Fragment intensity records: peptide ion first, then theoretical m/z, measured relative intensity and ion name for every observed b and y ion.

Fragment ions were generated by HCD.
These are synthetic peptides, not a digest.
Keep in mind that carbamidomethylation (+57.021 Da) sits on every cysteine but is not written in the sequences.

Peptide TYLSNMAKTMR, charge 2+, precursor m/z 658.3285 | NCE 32
175.1190	16	y1
265.1183	95	b2
306.1594	5	y2
378.2024	11	b3
407.2071	17	y3
426.2149	6	y7++
465.2344	3	b4
469.7310	29	y8++
526.2730	49	y9++
535.3021	16	y4
606.3392	33	y5
607.8046	16	y10++
710.3178	2	b6
737.3797	21	y6
851.4226	32	y7
938.4547	100	y8
1051.5387	68	y9
1214.6021	2	y10

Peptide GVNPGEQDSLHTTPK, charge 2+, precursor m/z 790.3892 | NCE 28
157.0972	6	b2
244.1656	12	y2
271.1401	9	b3
345.2133	4	y3
446.2609	3	y4
554.2569	2	b6
583.3198	4	y5
606.7964	3	y11++
655.3228	100	y12++
696.4039	1	y6
712.3442	32	y13++
783.4359	5	y7
898.4629	6	y8
1026.5215	8	y9
1134.5175	2	b11
1155.5641	3	y10
1212.5854	5	y11
1235.5651	1	b12
1309.6383	18	y12
1336.6128	3	b13

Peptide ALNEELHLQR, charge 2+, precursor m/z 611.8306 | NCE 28
175.1190	17	y1
185.1284	26	b2
299.1714	16	b3
303.1775	24	y2
398.2272	3	y6++
416.2616	34	y3
428.2140	9	b4
462.7485	8	y7++
519.7700	100	y8++
553.3205	63	y4
557.2566	11	b5
576.3120	29	y9++
666.4045	47	y5
670.3406	5	b6
795.4471	44	y6
807.3995	14	b7
920.4836	10	b8
924.4897	35	y7
1038.5327	64	y8
1048.5422	7	b9

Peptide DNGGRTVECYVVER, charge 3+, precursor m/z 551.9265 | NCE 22
175.1190	5	y1
230.0771	20	b2
251.6528	7	y4++
287.0986	2	b3
304.1616	8	y2
333.1845	6	y5++
350.6723	3	b7++
403.2299	49	y3
413.1998	16	y6++
415.1936	9	b8++
477.7211	5	y7++
495.2089	10	b9++
502.2984	53	y4
576.7405	7	b10++
601.2689	2	b6
626.2748	4	b11++
655.8297	2	y10++
665.3617	33	y5
675.8090	1	b12++
684.3405	11	y11++
700.3373	7	b7
712.8512	100	y12++
769.8726	2	y13++
825.3923	19	y6
829.3799	10	b8
954.4349	9	y7
989.4105	7	b9
1152.4739	4	b10

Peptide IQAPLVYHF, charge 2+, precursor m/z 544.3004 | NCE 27
166.0863	7	y1
242.1499	79	b2
303.1452	19	y2
313.1870	33	b3
388.2105	14	y6++
423.7291	4	y7++
466.2085	17	y3
487.7584	3	y8++
565.2769	7	y4
678.3610	4	y5
775.4138	71	y6
785.4556	2	b7
846.4509	100	y7
974.5094	6	y8

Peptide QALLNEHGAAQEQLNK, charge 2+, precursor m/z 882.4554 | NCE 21
261.1557	67	y2
502.2984	33	y4
669.8235	33	y12++
695.8391	33	b13++
726.3655	67	y13++
782.9075	67	y14++
806.4155	67	b7
809.4026	67	b15++
830.4366	33	y7
958.4952	100	y9
1095.5542	67	y10
1338.6396	67	y12

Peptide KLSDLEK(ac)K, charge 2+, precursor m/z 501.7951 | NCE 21
147.1128	16	y1
242.1863	22	b2
317.2183	56	y2
329.2183	1	b3
428.7424	2	b7++
437.7477	2	y7++
444.2453	23	b4
446.2609	5	y3
557.3293	4	b5
559.3450	28	y4
674.3719	9	y5
686.3719	40	b6
761.4039	99	y6
856.4775	21	b7
874.4880	100	y7